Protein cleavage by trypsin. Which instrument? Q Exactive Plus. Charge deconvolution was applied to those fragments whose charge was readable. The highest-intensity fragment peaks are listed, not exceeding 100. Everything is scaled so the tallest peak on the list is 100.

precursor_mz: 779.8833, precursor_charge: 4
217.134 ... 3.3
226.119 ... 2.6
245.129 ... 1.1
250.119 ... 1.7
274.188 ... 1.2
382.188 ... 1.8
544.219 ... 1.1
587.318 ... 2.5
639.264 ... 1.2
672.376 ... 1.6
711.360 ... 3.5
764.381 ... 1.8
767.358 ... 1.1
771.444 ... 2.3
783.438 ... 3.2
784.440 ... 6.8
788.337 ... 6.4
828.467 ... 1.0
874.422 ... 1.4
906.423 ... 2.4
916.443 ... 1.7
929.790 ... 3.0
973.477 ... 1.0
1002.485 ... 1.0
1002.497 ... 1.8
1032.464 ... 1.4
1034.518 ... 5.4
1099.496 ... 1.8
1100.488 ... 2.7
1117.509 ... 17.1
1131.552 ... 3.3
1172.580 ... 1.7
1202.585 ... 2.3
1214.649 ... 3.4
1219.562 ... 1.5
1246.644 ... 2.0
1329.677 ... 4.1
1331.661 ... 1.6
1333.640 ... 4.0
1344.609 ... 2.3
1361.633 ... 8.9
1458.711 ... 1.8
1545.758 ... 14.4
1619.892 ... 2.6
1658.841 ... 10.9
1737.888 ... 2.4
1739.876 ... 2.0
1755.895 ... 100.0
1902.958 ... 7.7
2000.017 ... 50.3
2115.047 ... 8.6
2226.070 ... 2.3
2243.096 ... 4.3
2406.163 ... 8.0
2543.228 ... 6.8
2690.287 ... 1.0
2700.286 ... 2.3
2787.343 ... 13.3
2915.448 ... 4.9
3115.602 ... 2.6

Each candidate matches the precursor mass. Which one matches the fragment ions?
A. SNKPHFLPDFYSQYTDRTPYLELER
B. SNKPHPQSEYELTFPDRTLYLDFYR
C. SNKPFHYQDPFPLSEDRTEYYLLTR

SNKPFHYQDPFPLSEDRTEYYLLTR, option C.

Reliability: very high, 99%
Peak assignments: 1755.895 is y_14; 2000.017 is y_16; 1117.509 is b_9; 1545.758 is y_12; 2787.343 is y_22; 1658.841 is y_13; 1361.633 is b_11; 2115.047 is y_17; 2406.163 is y_19; 1902.958 is y_15; 2543.228 is y_20; 788.337 is int. PFHYQD; 2915.448 is y_23; 2243.096 is y_18; 1329.677 is y_10; 1333.640 is a_11; 711.360 is b_6; 1214.649 is y_9; 217.134 is int. PF-CO; 929.790 is y_22 3+; 1100.488 is b_9-NH3; 1737.888 is y_14-H2O; 1344.609 is b_11-NH3; 2226.070 is y_18-NH3; 764.381 is y_12-H2O 2+; 1099.496 is b_9-H2O; 1458.711 is y_11; 382.188 is int. PFH; 874.422 is b_7; 245.129 is int. PF; 544.219 is int. HYQD; 828.467 is y_6; 2690.287 is y_21; 1002.485 is b_8